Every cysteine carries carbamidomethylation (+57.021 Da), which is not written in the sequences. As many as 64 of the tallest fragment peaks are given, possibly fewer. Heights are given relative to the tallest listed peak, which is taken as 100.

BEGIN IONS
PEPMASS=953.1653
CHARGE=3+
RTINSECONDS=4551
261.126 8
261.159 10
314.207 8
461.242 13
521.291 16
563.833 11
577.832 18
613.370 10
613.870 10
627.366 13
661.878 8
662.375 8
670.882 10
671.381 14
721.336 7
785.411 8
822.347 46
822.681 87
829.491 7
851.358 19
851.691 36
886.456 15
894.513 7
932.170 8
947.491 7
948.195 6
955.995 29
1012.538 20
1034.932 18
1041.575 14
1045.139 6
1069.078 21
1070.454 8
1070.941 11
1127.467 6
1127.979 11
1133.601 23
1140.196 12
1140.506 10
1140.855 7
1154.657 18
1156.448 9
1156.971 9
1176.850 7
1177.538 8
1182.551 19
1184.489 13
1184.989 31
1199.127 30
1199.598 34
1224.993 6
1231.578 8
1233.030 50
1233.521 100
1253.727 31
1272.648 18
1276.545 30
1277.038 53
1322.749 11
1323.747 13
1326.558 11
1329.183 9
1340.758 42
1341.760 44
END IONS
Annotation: b3 (314.207), b4 (461.242), b6 (721.336), y16++ (785.411), y25+++ (886.456), b8 (947.491), y19++ (955.995), y20++ (1012.538), b20++ (1069.078), y22++ (1133.601), y23++ (1199.127), b23++ (1199.598), y24++ (1272.648), y25++ (1329.183)
Candidates: {"TVIM(ox)MELINNIAIQHGGVSVFGGVGER": 0.90}
Monoisotopic mass: 2856.4626 Da; Cleavages seen: 10 of 26; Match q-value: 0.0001; From protein: ATP synthase subunit beta (atpD, P26527); Taxon: Synechocystis sp.; Measured neutral mass: 2856.474 Da

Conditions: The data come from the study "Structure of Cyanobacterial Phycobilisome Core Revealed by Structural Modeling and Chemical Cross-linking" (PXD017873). The sample originates from Synechocystis sp. PCC 6803 substr. GT-S. Experimental condition: treatment: BS3 chemical cross-linking. The digestion used trypsin. Measurements were performed with Q Exactive HF as the instrument.